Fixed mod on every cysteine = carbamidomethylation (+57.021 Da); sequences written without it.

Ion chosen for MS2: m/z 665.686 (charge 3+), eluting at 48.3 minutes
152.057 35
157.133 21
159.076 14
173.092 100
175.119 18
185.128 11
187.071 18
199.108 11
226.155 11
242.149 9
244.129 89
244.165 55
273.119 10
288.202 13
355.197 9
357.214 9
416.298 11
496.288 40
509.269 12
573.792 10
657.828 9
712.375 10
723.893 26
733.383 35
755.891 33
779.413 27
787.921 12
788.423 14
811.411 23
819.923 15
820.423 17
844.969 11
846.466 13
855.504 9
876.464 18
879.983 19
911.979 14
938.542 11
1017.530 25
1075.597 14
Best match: TAALQSGQVHM(ox)INRVEPK
Confidence in the match: 0.90
Calculated monoisotopic mass: 1994.0367 Da | Intensity explained: 65% | Backbone bonds with an ion: 7 of 17 | Neutral mass: 1994.036 Da
Assignments: 244.165 (y2), 855.504 (y7), 712.375 (y12^2), 755.891 (y13^2), 819.923 (y14^2), 876.464 (y15^2), 911.979 (y16^2), 173.092 (b2), 244.129 (b3), 357.214 (b4), 226.155 (y2-H2O), 355.197 (y3-H2O), 938.542 (y8-CH4SO), 1075.597 (y9-CH4SO), 723.893 (y13-CH4SO^2), 787.921 (y14-CH4SO^2), 811.411 (y14-NH3^2), 879.983 (y16-CH4SO^2), 157.133 (int(AL-CO)), 185.128 (int(AL)), 242.149 (int(LQ)), 273.119 (int(QSG)), 788.423 (y14-CH4SO^2 iso1), 820.423 (y14^2 iso1)

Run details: Organisms in this study: Alteromonas macleodii and Ruegeria pomeroyi DSS-3. The sample: strain: DSS-3; material: cells; medium: glucose + acetate. The sample was digested using trypsin. The mass spectrometer used for acquisition was Orbitrap Fusion.